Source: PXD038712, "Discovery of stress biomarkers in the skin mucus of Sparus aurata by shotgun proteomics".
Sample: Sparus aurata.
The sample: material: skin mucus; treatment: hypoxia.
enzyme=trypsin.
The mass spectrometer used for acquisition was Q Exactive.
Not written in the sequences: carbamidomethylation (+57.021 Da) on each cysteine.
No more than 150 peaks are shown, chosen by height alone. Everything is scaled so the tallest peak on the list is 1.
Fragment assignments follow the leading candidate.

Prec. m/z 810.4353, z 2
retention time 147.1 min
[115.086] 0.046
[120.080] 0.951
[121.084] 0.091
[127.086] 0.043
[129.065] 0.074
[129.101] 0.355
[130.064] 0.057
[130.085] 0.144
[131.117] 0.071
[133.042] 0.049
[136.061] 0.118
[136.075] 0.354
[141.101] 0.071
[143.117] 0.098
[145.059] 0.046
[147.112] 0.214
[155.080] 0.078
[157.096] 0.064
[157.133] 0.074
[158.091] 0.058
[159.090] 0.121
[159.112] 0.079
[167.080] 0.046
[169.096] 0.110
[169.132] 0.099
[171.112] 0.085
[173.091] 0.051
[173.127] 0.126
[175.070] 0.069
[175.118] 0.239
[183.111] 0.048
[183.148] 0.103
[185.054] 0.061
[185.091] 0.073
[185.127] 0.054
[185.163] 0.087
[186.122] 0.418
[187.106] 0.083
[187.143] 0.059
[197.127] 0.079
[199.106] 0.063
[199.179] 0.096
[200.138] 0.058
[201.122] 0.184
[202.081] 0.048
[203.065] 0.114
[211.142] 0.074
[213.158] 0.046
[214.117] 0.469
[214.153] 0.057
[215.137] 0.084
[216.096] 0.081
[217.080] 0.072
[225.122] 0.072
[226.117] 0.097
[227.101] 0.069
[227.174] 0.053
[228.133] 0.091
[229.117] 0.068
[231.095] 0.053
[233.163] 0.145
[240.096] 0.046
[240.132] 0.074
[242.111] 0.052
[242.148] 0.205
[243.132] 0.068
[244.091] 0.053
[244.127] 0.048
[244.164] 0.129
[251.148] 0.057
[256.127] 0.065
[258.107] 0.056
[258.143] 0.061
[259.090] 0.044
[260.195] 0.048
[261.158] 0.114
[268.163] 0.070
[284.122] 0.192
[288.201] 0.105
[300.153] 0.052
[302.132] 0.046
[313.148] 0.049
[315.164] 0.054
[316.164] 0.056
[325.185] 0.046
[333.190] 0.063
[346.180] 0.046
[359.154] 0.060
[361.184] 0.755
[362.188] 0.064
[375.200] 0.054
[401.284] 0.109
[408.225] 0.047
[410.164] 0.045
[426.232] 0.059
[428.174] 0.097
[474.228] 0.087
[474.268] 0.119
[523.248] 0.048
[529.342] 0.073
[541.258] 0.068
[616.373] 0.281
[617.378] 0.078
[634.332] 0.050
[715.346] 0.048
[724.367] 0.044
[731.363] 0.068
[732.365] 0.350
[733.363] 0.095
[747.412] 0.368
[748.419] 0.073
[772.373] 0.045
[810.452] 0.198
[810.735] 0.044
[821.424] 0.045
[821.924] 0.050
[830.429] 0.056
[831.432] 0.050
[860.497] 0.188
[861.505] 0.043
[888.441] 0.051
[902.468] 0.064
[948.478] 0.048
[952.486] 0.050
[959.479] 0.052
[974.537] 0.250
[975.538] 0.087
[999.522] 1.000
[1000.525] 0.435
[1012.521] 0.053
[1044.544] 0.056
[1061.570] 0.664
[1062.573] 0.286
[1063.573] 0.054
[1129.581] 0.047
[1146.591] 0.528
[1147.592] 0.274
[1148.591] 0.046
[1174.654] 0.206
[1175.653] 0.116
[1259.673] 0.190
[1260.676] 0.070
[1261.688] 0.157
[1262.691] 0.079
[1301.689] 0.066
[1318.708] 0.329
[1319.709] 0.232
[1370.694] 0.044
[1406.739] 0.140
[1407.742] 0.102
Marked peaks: immonium F at 120.080; immonium F iso1 at 121.084; y1-17 at 158.091; y1 at 175.118; a2 at 186.122; b2 at 214.117; int. PGI at 268.163; a3 at 333.190; b3 at 361.184; b3 iso1 at 362.188; int. FIF at 408.225; b4 at 474.268; y6-17 at 715.346; y6 at 732.365; y6 iso1 at 733.363; y8 at 902.468; y9 at 999.522; y9 iso1 at 1000.525; y10 at 1146.591; y10 iso1 at 1147.592; y10 iso2 at 1148.591; y11 at 1259.673; y11 iso1 at 1260.676; y12 at 1406.739; y12 iso1 at 1407.742
Best match: NVFIFPGIPSLMER [very high, 99%]
Modifications: none
Chemical formula: C76H118N18O19S
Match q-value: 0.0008
Protein's organism: Sparus aurata
Observed mass: 1618.856 Da